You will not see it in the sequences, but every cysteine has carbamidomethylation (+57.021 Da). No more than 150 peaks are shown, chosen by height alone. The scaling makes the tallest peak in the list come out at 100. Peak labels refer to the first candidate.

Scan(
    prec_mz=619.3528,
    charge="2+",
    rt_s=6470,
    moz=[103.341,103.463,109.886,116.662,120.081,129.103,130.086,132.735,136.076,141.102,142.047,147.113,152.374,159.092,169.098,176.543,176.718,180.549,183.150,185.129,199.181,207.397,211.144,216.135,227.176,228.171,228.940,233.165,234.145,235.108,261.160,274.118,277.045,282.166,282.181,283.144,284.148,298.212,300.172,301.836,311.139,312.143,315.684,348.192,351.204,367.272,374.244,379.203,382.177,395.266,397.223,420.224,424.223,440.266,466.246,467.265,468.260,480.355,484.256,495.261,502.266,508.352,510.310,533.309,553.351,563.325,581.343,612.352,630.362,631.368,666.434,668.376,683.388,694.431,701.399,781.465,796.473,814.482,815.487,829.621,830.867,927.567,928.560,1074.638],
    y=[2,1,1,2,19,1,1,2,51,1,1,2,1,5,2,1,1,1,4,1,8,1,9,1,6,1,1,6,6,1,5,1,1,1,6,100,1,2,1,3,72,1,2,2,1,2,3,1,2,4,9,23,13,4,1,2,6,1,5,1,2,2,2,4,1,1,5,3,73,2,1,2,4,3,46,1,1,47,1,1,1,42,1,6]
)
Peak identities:
147.113  y1
234.145  y2
420.224  y3
533.309  y4
630.362  y5
315.684  y5++
701.399  y6
351.204  y6++
814.482  y7
927.567  y8
1074.638  y9
311.139  b2
424.223  b3
129.103  y1-H2O
130.086  y1-NH3
216.135  y2-H2O
612.352  y5-H2O
683.388  y6-H2O
796.473  y7-H2O
283.144  a2
141.102  AP-CO internal
169.098  AP internal
183.150  PL-CO internal
185.129  LA internal
199.181  IL-CO internal
211.144  PL internal
227.176  IL internal
233.165  FI-CO internal
261.160  FI internal
274.118  WS internal
282.181  LAP internal
298.212  ILA internal
300.172  LW internal
374.244  FIL internal
395.266  ILAP internal
397.223  PLW internal
468.260  APLW internal
484.256  PLWS internal
120.081  imm(F)
136.076  imm(Y)
159.092  imm(W)
284.148  a2 isotope
312.143  b2 isotope
631.368  y5 isotope
815.487  y7 isotope
Assignment: YFILAPLWSK, 99%
Formula: C64H92N12O13; Calculated monoisotopic mass: 1236.6907 Da; Precursor error: +0.3 ppm; Share of listed intensity explained: 91%; Cleavages seen: 9 of 9; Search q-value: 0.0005; Protein: Mucin-4 (MUC4, A0A2B4RR96); Position in protein: 2193-2202; Observed mass: 1236.691 Da

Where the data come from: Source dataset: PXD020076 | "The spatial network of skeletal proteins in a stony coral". Sample source (organism): Stylophora pistillata. Experimental condition: material: skeleton (cleaned skeletal powder); treatment: BS3 cross-linking; extract: EDTA-soluble skeletal organic matrix. The peptides come from proteins digested with trypsin. Which instrument? Q Exactive HF.